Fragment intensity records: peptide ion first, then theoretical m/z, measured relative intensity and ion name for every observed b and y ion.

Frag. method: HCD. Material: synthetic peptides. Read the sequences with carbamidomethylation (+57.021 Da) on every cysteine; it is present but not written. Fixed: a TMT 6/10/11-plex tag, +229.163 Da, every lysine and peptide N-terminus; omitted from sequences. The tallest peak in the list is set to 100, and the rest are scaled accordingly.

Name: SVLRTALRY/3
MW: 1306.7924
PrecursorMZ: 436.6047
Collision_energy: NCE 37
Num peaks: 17
182.081 9 y1
317.202 33 b1
338.182 6 y2
343.232 16 b4++
390.230 2 y6++
393.755 11 b5++
416.271 100 b2
429.274 34 b6++
446.772 3 y7++
451.266 16 y3
485.816 32 b7++
496.306 14 y8++
522.303 34 y4
529.355 32 b3
623.351 51 y5
786.503 2 b5
857.541 3 b6

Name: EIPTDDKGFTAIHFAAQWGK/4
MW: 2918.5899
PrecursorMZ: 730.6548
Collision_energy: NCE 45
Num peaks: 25
359.213 78 b1
376.276 46 y1
433.297 86 y2
472.297 77 b2
569.350 2 b3
587.322 3 y8++
619.377 62 y3
628.680 2 b13+++
629.358 22 b7++
643.864 2 y9++
657.869 39 b8++
712.398 2 y15+++
731.403 42 b9++
747.435 17 y4
781.927 67 b10++
785.424 20 b5
803.441 41 y12++
817.445 100 b11++
818.472 50 y5
873.988 37 b12++
889.509 22 y6
900.451 22 b6
942.517 4 b13++
1036.578 9 y7
1173.637 3 y8

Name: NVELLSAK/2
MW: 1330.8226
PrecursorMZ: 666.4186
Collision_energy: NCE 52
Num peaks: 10
344.213 100 b1
376.276 17 y1
443.282 33 b2
447.313 8 y2
534.345 10 y3
572.324 68 b3
647.429 3 y4
685.408 14 b4
760.513 1 y5
798.492 2 b5

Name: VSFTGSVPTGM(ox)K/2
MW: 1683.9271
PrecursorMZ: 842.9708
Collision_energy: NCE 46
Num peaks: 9
329.239 100 b1
376.276 47 y1
416.271 92 b2
563.339 38 b3
664.387 31 b4
721.408 59 b5
778.433 9 y5
808.440 78 b6
907.509 13 b7

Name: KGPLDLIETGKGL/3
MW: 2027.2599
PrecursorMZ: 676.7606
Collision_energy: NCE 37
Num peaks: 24
294.218 3 b1++
322.728 3 b2++
352.729 1 y5++
371.255 1 b3++
427.797 6 b4++
485.310 100 b5++
541.852 36 b6++
546.381 4 y3
587.428 3 b1
598.394 18 b7++
603.403 13 y4
644.450 1 b2
662.916 19 b8++
704.450 21 y5
713.440 4 b9++
741.950 1 b10++
833.493 22 y6
854.586 1 b4
946.577 7 y7
969.613 6 b5
1059.661 9 y8
1082.697 2 b6
1174.688 2 y9
1195.781 2 b7

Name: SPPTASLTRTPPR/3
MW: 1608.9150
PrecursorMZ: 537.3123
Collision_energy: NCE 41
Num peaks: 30
175.119 73 y1
272.172 11 y2
313.690 3 y5++
317.202 87 b1
364.214 3 y6++
369.224 50 y3
414.255 13 b2
420.756 3 y7++
464.272 4 y8++
470.272 33 y4
499.791 5 y9++
550.315 5 y10++
570.832 19 b9++
598.841 37 y11++
612.355 38 b4
621.356 11 b10++
626.373 14 y5
647.367 100 y12++
669.883 3 b11++
683.393 31 b5
718.409 13 b12++
727.421 57 y6
770.425 33 b6
840.505 2 y7
883.509 8 b7
927.537 4 y8
984.556 4 b8
998.574 3 y9
1099.622 3 y10
1196.675 7 y11

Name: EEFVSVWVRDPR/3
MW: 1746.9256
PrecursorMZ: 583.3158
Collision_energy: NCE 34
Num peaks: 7
175.119 8 y1
272.172 92 y2
359.213 1 b1
488.255 1 b2
681.374 3 b9++
738.888 100 b10++
920.493 1 b6

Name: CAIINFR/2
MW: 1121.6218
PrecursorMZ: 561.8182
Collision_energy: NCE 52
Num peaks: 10
175.119 45 y1
322.187 9 y2
390.201 87 b1
436.230 5 y3
461.238 100 b2
549.314 4 y4
574.322 37 b3
662.398 3 y5
687.406 4 b4
733.436 3 y6

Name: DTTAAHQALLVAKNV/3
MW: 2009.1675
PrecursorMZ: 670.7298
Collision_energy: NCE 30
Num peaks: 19
345.197 5 b1
413.716 24 b6++
477.746 75 b7++
513.264 100 b8++
547.292 4 b3
569.806 59 b9++
589.387 12 y3
618.330 9 b4
626.348 24 b10++
660.424 33 y4
675.883 8 b11++
689.367 29 b5
711.401 3 b12++
759.493 25 y5
826.426 8 b6
872.577 17 y6
985.661 9 y7
1056.698 9 y8
1184.756 2 y9

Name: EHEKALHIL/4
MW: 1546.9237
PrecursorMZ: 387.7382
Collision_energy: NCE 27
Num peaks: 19
132.102 9 y1
245.186 10 y2
248.639 15 b2++
313.161 10 b3++
328.196 18 b4+++
351.875 48 b5+++
359.213 15 b1
382.245 4 y3
389.569 26 b6+++
435.256 71 b7+++
462.316 8 y6++
472.950 4 b8+++
491.790 6 b4++
496.272 12 b2
526.837 8 y7++
527.308 33 b5++
566.366 2 y5
583.850 100 b6++
652.380 7 b7++

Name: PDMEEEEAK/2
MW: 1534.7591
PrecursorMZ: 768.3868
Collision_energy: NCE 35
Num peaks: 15
376.276 45 y1
442.250 100 b2
447.313 38 y2
573.290 17 b3
576.355 23 y3
702.333 31 b4
705.398 23 y4
831.376 25 b5
834.441 19 y5
960.418 22 b6
963.483 11 y6
1089.461 23 b7
1094.524 22 y7
1160.498 9 b8
1209.551 6 y8